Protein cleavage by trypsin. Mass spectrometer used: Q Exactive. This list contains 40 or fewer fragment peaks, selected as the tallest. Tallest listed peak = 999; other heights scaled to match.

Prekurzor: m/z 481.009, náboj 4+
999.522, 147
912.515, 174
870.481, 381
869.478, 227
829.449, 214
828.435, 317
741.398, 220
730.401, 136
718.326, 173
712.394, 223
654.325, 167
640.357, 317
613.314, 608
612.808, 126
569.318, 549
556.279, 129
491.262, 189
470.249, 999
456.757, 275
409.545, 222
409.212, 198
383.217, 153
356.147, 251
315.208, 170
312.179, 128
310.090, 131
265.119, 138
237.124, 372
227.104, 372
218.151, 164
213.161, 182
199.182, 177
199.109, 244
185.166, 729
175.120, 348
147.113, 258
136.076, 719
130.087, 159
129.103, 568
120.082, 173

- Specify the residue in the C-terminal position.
  Arginine, symbol R.

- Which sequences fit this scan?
  LIHHGATVTYSTAVSAHR
Probability correct: 99%

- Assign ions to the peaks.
  175.120 is y1 | 312.179 is y2 | 383.217 is y3 | 470.249 is y4 | 569.318 is y5 | 640.357 is y6 | 741.398 is y7 | 828.435 is y8 | 730.401 is b7 | 712.394 is b7-H2O | 912.515 is b9-H2O | 456.757 is b9-H2O^2 | 199.182 is a2 | 237.124 is internal TY-CO | 265.119 is internal TY | 136.076 is immonium Y

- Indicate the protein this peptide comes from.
  UDP-glycosyltransferase 75C1 (UGT75C1, Q0WW21), residues 35 to 52 (not unique: other genes encoding it, 4).

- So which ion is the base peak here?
  It is y4 at m/z 470.249: the last 4 residues (SAHR), charge 1+.

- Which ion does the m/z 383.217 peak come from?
  The signal at m/z 383.217 corresponds to y3, namely the last 3 residues (AHR), charge 1+.